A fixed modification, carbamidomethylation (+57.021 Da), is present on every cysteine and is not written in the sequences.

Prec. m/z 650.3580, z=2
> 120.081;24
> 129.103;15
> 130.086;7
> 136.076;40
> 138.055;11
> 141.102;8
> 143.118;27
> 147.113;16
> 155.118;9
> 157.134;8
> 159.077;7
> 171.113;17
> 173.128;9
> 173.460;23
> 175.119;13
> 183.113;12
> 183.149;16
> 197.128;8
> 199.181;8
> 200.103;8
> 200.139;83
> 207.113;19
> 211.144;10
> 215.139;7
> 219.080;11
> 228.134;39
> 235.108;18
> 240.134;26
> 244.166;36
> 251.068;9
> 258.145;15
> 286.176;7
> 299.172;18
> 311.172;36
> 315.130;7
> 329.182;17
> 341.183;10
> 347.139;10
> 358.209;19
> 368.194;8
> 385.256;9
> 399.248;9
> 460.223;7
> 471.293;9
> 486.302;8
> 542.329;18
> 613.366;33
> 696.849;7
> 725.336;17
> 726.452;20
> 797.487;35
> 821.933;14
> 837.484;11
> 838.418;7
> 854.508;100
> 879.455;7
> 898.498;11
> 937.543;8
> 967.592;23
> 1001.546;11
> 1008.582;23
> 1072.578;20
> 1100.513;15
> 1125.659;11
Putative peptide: NIAM(ox)QIAALNPK, probability 0.50 or NLAM(ox)QIAALNPK, probability 0.50
Fragment matches, assuming the first: y8 (854.508); a2 (200.139); b2 (228.134); y2 (244.166); y6 (613.366); y10-CH4SO (1008.582); y7 (726.452); y10 (1072.578); y3 (358.209); b3 (299.172); y5 (542.329); y1 (147.113); y1-H2O (129.103); y8-NH3 (837.484); y9 (1001.546); int AM(ox)Q (347.139); y3-NH3 (341.183); y4 (471.293); y9-CH4SO (937.543); y1-NH3 (130.086); int IAM(ox)Q (460.223)

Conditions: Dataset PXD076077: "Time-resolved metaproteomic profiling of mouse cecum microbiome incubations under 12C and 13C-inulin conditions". Mouse cecal microbial communities were incubated anaerobically in diluted medium with inulin, either unlabeled or uniformly 13C-labeled, to trace substrate assimilation into proteins by proteomic stable isotope probing. Samples were taken over a 24-hour time course (0–24 h) with biological replicates and analysed by label-free metaproteomics. The protease used was trypsin. Instrument = Orbitrap Fusion; fragmentation = HCD.